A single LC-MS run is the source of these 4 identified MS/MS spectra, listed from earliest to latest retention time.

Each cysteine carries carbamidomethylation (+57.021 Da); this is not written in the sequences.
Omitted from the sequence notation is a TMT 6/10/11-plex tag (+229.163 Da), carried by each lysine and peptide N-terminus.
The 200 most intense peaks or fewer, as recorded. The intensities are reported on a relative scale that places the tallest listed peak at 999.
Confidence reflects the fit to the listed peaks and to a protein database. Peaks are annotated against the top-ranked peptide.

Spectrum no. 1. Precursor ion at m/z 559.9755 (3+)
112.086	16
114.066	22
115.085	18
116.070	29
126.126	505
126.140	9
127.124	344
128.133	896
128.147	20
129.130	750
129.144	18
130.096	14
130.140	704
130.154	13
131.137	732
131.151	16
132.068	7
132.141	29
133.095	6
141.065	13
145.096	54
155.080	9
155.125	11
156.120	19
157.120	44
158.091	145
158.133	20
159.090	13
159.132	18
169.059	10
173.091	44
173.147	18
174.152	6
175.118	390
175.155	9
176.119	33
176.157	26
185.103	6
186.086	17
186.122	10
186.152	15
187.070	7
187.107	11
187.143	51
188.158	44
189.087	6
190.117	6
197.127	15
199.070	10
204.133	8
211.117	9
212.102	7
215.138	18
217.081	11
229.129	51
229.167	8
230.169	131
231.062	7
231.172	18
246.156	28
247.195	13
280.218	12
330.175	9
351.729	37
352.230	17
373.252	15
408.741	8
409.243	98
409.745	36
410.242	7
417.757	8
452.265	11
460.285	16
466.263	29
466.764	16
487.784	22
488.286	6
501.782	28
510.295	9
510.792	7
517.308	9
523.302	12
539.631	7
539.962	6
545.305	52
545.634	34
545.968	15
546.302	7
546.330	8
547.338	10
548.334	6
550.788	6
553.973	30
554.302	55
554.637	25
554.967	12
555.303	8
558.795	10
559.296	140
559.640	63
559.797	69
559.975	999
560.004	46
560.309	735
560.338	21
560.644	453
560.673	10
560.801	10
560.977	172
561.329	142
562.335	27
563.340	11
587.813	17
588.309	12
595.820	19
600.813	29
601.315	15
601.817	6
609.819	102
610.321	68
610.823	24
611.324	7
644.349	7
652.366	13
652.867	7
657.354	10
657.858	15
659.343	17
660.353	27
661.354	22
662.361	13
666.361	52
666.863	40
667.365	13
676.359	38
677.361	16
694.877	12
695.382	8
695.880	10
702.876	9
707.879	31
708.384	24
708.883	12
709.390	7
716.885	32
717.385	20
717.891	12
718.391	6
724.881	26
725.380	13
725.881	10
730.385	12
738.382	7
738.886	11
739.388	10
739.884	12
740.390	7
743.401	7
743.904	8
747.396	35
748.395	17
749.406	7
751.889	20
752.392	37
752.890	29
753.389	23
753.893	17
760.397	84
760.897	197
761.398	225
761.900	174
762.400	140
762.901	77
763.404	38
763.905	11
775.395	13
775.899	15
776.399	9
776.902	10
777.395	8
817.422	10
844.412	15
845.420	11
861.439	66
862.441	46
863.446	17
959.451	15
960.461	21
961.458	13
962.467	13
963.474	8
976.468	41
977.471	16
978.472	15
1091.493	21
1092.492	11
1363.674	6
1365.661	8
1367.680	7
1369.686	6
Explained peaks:
175.118 → y1
246.156 → y2
460.285 → y4
676.359 → y6
747.396 → y7
861.439 → y8
976.468 → y9
1091.493 → y10
351.729 → b2^2
409.243 → b3^2
466.263 → b4^2
501.782 → b5^2
609.819 → b7^2
666.361 → b8^2
716.885 → b9^2
158.091 → y1-NH3
229.129 → y2-NH3
330.175 → y3-NH3
844.412 → y8-NH3
550.788 → b6-NH3^2
600.813 → b7-H2O^2
657.354 → b8-H2O^2
707.879 → b9-H2O^2
743.401 → b10-H2O^2
553.973 → prec-H2O^3
554.302 → prec-NH3^3
559.975 → prec^3
145.096 → TA-CO internal
155.080 → TA-H2O internal
173.091 → TA internal
186.086 → NA internal
187.070 → AD internal
187.143 → TL-CO internal
189.087 → DT-CO internal
197.127 → TL-H2O internal
199.070 → DT-H2O internal
215.138 → TL internal
217.081 → DT internal
231.062 → DD internal
112.086 → imm. R-NH3
230.169 → cleaved tag
126.126 → reporter ion
127.124 → reporter ion
128.133 → reporter ion
129.130 → reporter ion
129.144 → reporter ion
130.140 → reporter ion
131.137 → reporter ion
131.151 → reporter ion
132.141 → reporter ion 13C
176.119 → y1 13C
231.172 → cleaved tag 13C
352.230 → b2^2 13C
409.745 → b3^2 13C
466.764 → b4^2 13C
554.637 → prec-NH3^3 13C
554.967 → prec-NH3^3 13C2
555.303 → prec-NH3^3 13C3
560.309 → prec^3 13C
560.644 → prec^3 13C2
560.977 → prec^3 13C3
601.315 → b7-H2O^2 13C
601.817 → b7-H2O^2 13C2
610.321 → b7^2 13C
610.823 → b7^2 13C2
611.324 → b7^2 13C3
657.858 → b8-H2O^2 13C
666.863 → b8^2 13C
667.365 → b8^2 13C2
677.361 → y6 13C
708.384 → b9-H2O^2 13C
708.883 → b9-H2O^2 13C2
709.390 → b9-H2O^2 13C3
717.385 → b9^2 13C
717.891 → b9^2 13C2
718.391 → b9^2 13C3
743.904 → b10-H2O^2 13C
748.395 → y7 13C
749.406 → y7 13C2
845.420 → y8-NH3 13C
862.441 → y8 13C
863.446 → y8 13C2
977.471 → y9 13C
978.472 → y9 13C2
1092.492 → y10 13C
Proposed peptides:
1) KDDNADTLTAR | secure, 99%

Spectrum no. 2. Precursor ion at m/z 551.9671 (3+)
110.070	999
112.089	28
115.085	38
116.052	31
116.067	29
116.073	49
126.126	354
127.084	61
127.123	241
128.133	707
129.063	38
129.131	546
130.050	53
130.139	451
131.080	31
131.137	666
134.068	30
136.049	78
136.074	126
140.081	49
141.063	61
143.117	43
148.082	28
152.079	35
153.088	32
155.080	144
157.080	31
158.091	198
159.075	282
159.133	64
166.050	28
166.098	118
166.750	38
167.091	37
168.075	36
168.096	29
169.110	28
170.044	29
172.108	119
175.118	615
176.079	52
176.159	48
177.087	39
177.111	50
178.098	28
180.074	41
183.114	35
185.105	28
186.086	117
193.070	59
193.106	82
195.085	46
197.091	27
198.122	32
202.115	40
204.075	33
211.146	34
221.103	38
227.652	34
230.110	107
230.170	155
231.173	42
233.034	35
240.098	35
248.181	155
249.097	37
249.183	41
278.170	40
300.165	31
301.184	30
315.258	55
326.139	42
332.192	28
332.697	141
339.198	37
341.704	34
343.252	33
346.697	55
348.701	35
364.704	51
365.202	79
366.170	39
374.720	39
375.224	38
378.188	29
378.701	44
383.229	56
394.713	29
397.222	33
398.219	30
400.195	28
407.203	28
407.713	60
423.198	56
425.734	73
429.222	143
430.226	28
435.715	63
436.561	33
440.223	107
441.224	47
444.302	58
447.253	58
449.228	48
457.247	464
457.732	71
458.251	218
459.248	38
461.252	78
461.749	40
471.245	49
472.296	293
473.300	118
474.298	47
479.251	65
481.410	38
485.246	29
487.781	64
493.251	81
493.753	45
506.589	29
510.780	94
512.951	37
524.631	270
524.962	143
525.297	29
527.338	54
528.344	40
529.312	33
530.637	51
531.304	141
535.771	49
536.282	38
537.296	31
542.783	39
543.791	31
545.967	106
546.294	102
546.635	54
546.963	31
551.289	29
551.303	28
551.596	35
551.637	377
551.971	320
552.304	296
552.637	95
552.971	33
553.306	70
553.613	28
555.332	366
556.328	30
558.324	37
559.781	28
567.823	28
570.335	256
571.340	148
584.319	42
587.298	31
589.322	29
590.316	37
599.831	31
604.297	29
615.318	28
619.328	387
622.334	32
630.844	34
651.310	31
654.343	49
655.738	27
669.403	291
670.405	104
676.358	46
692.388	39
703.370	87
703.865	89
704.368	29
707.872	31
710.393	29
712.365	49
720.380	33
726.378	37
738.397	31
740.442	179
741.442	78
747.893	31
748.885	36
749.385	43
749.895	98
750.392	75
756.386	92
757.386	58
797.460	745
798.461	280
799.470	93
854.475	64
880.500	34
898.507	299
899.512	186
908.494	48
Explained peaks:
175.118 → y1
457.247 → y4
570.335 → y5
669.403 → y6
740.442 → y7
797.460 → y8
898.507 → y9
343.252 → b1
472.296 → b2
619.328 → b3
756.386 → b4
378.701 → b4^2
429.222 → b5^2
457.732 → b6^2
493.251 → b7^2
542.783 → b8^2
676.358 → b11^2
158.091 → y1-NH3
440.223 → y4-NH3
880.500 → y9-H2O
555.332 → b3-CH4SO
692.388 → b4-CH4SO
590.316 → b9-H2O^2
315.258 → a1
444.302 → a2
530.637 → prec-CH4SO^3
545.967 → prec-H2O^3
546.294 → prec-NH3^3
551.971 → prec^3
131.080 → TG-CO internal
155.080 → PG internal
159.075 → TG internal
186.086 → GQ internal
110.070 → imm. H
230.170 → cleaved tag
126.126 → reporter ion
127.123 → reporter ion
128.133 → reporter ion
129.131 → reporter ion
130.139 → reporter ion
131.137 → reporter ion
231.173 → cleaved tag 13C
441.224 → y4-NH3 13C
458.251 → y4 13C
473.300 → b2 13C
493.753 → b7^2 13C
552.304 → prec^3 13C
552.637 → prec^3 13C2
552.971 → prec^3 13C3
571.340 → y5 13C
670.405 → y6 13C
741.442 → y7 13C
757.386 → b4 13C
798.461 → y8 13C
799.470 → y8 13C2
899.512 → y9 13C
Proposed peptides:
1) IEM[Oxidation]HTGAVLPGQR | secure, 99%

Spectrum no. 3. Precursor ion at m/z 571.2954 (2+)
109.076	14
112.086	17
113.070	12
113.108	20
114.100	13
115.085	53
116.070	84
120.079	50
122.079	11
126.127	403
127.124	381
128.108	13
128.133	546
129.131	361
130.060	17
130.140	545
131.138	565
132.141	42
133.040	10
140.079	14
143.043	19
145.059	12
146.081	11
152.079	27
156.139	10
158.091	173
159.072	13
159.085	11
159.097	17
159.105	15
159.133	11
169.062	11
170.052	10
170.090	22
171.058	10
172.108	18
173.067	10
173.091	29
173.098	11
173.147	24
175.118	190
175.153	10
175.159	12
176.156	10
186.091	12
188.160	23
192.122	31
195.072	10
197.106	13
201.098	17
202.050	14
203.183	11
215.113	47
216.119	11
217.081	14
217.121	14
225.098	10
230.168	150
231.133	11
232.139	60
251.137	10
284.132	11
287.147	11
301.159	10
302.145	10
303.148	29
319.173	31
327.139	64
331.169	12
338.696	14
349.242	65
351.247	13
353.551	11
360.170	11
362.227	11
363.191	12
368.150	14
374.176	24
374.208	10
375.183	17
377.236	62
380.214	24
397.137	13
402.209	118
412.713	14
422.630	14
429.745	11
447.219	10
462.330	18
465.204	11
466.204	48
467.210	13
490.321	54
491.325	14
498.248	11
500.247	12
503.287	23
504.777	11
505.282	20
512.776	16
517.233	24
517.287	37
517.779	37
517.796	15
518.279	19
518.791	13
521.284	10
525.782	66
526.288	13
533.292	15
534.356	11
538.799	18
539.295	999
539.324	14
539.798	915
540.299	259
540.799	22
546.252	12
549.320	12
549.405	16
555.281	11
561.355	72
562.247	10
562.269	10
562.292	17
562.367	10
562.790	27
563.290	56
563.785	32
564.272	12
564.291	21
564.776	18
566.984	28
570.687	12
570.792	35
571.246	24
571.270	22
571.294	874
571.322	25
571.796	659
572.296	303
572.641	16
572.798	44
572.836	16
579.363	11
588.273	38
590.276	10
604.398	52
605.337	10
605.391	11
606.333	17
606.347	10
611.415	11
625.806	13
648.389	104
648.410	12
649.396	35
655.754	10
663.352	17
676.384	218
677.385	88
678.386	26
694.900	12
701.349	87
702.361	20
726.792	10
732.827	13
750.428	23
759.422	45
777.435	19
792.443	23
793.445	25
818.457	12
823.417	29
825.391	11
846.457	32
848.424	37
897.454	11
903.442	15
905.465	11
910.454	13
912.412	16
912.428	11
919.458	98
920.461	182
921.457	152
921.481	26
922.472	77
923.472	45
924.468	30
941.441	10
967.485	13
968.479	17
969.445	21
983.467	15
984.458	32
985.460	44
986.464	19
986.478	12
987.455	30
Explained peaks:
175.118 → y1
232.139 → y2
319.173 → y3
466.204 → y4
377.236 → b1
490.321 → b2
561.355 → b3
676.384 → b4
823.417 → b5
910.454 → b6
967.485 → b7
158.091 → y1-NH3
215.113 → y2-NH3
301.159 → y3-H2O
302.145 → y3-NH3
402.209 → y4-CH4SO
225.098 → y4-NH3^2
517.233 → y5-CH4SO
588.273 → y6-CH4SO
374.176 → y7-H2O^2
759.422 → b5-CH4SO
846.457 → b6-CH4SO
349.242 → a1
462.330 → a2
648.389 → a4
539.295 → prec-CH4SO^2
562.292 → prec-H2O^2
562.790 → prec-NH3^2
571.294 → prec^2
112.086 → imm. R-NH3
120.079 → imm. F
230.168 → cleaved tag
126.127 → reporter ion
127.124 → reporter ion
128.133 → reporter ion
129.131 → reporter ion
130.140 → reporter ion
131.138 → reporter ion
132.141 → reporter ion 13C
216.119 → y2-NH3 13C
467.210 → y4 13C
491.325 → b2 13C
539.798 → prec-CH4SO^2 13C
540.299 → prec-CH4SO^2 13C2
540.799 → prec-CH4SO^2 13C3
571.796 → prec^2 13C
572.296 → prec^2 13C2
572.798 → prec^2 13C3
649.396 → a4 13C
677.385 → b4 13C
678.386 → b4 13C2
Proposed peptides:
1) FLADM[Oxidation]SGR | secure, 99%

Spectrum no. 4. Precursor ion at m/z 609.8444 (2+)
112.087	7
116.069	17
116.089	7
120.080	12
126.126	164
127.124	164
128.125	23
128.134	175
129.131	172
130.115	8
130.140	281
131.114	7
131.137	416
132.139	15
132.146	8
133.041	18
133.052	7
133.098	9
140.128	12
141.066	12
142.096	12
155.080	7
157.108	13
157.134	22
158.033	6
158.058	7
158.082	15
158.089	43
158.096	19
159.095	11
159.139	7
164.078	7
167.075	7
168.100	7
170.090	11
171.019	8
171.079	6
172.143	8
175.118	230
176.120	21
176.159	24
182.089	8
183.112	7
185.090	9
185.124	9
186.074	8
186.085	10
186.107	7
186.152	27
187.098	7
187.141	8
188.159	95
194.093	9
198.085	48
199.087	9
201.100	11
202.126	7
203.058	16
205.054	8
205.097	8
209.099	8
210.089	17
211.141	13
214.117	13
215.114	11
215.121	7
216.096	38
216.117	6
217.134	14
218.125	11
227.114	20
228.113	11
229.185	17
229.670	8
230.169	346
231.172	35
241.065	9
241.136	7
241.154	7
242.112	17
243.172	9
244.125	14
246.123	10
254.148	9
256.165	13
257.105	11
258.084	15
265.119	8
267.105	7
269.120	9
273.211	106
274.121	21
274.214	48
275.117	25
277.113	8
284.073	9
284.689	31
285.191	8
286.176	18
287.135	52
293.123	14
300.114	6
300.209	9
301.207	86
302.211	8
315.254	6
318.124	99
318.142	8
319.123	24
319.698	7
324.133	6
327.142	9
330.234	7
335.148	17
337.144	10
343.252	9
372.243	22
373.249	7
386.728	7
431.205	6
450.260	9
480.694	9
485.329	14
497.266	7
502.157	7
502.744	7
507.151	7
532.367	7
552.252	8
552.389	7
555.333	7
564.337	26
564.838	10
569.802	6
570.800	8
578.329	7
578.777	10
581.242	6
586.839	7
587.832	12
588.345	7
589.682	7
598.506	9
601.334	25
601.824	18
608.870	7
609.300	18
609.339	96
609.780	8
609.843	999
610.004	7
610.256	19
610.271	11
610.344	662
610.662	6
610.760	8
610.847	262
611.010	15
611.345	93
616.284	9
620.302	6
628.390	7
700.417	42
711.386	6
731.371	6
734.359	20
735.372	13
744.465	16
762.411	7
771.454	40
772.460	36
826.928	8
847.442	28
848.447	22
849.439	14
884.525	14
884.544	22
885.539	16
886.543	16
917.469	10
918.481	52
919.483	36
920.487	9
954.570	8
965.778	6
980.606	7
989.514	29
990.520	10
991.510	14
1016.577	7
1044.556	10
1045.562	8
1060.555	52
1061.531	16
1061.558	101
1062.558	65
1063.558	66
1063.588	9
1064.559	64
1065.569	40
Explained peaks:
175.118 → y1
335.148 → y2
734.359 → y6
847.442 → y7
918.481 → y8
301.207 → b1
372.243 → b2
485.329 → b3
700.417 → b5
771.454 → b6
884.544 → b7
157.108 → y1-H2O
158.089 → y1-NH3
318.124 → y2-NH3
431.205 → y3-NH3
616.284 → y5-NH3
273.211 → a1
601.334 → prec-NH3^2
609.843 → prec^2
286.176 → ALT internal
287.135 → TNA internal
112.087 → imm. R-NH3
133.041 → imm. C(cam)
230.169 → cleaved tag
126.126 → reporter ion
127.124 → reporter ion
128.125 → reporter ion
128.134 → reporter ion
129.131 → reporter ion
130.140 → reporter ion
131.137 → reporter ion
132.139 → reporter ion 13C
159.095 → y1-NH3 13C
176.120 → y1 13C
231.172 → cleaved tag 13C
274.214 → a1 13C
302.211 → b1 13C
373.249 → b2 13C
772.460 → b6 13C
848.447 → y7 13C
919.483 → y8 13C
920.487 → y8 13C2
Proposed peptides:
1) AALTNAICR | secure, 99%

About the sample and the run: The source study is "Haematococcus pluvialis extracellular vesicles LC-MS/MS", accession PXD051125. Experimental condition: organism: Haematococcus pluvialis; material: extracellular vesicles from culture medium; treatment: high light (350 µmol/m2/s) and sodium acetate (45 mM) stress; extract: exosome protein extraction kit, tryptic peptides; method: TMT labelling, HPLC fractionation, LC-MS/MS. Proteolysis: trypsin.